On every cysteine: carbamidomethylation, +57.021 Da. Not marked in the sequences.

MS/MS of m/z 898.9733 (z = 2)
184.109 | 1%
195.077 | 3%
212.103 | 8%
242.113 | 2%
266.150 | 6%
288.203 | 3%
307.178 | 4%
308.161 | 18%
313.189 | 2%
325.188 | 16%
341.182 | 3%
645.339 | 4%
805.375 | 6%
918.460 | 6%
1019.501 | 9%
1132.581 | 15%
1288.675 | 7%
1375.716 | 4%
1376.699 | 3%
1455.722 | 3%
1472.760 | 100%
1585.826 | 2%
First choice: NPLPSGVLTLCPMEIR [very strong, 99%]
Modified residues: only the fixed ones; Formula: C78H133N21O23S2; Calculated mass: 1795.9325 Da; Matched intensity: 94%; Protein match: Alpha-mannosidase (LOC113499077, A0A7E5W3N8); Protein's organism: Trichoplusia ni; Measured neutral mass: 1795.932 Da
Peak identities:
184.109,a2
195.077,b2-17
212.103,b2
242.113,internal PSG
288.203,y2
307.178,b3-18
308.161,b3-17
325.188,b3
341.182,internal PSGV
645.339,y5
805.375,y6
918.460,y7
1019.501,y8
1132.581,y9
1288.675,y11
1375.716,y12
1455.722,y13-17
1472.760,y13

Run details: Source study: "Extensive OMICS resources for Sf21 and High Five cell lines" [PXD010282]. Organisms in this study: Spodoptera frugiperda and Trichoplusia ni. Sample details: strain: High Five; material: cells; extract: tryptic peptides, high pH reversed-phase prefractionated; method: MaxQuant Andromeda peak list, HCD FTMS. Digestion: trypsin. Processing: isotope clusters collapsed and converted to charge 1; other peaks left as measured.